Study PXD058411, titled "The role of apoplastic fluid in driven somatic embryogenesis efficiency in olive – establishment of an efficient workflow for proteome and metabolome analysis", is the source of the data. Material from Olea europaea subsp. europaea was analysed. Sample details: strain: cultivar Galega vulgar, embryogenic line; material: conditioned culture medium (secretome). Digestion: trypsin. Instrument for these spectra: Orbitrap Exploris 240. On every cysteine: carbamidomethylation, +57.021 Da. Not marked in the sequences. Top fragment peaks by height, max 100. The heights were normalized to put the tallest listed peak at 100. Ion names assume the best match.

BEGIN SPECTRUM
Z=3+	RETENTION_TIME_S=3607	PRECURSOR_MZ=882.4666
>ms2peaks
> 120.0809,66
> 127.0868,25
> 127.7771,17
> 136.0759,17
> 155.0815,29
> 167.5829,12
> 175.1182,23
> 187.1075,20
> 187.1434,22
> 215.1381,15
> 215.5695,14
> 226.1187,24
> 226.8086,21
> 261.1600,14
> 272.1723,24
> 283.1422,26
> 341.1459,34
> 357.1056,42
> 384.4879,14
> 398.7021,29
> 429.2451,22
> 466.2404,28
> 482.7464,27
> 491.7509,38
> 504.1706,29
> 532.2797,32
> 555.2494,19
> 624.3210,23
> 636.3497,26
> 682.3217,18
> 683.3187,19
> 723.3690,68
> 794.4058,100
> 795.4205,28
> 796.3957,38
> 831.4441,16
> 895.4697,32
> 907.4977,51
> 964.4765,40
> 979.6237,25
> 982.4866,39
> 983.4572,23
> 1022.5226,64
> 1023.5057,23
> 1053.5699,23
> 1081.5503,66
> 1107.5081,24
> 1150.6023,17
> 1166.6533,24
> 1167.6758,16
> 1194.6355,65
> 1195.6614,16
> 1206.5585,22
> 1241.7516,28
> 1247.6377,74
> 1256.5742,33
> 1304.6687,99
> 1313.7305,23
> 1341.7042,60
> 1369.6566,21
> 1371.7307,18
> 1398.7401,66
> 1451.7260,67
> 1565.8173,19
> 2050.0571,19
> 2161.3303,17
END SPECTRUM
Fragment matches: immonium F (120.0809); internal GP-CO (127.0868); immonium Y (136.0759); internal GP (155.0815); y1 (175.1182); internal VS (187.1075); internal PQ (226.1187); internal LF (261.1600); internal GPQ (283.1422); internal PQD (341.1459); b7++ (398.7021); y3 (466.2404); b9-H2O++ (482.7464); b9++ (491.7509); b10-H2O++ (532.2797); b5 (555.2494); y11++ (624.3210); y5 (636.3497); b6 (683.3187); y6 (723.3690); y7 (794.4058); b7 (796.3957); b8 (895.4697); y8 (907.4977); b9-H2O (964.4765); b9 (982.4866); y9 (1022.5226); a10 (1053.5699); b10 (1081.5503); y10 (1150.6023); a11 (1166.6533); b11 (1194.6355); y11 (1247.6377); y12 (1304.6687); b12 (1341.7042); b13 (1398.7401); y13 (1451.7260); b20-NH3 (2050.0571)
Putative peptide: GRPEDQLVSVLFGPQDLASGLYQR
ID confidence: confident, 99%
Not ruled out: none in contention
PTMs: none
Intensity explained: 72%
Source protein: Salicylic acid-binding 2 (OLEA9_A038228, A0A8S0U4K2)
Position in protein: 142-165
Neutral mass: 2644.378 Da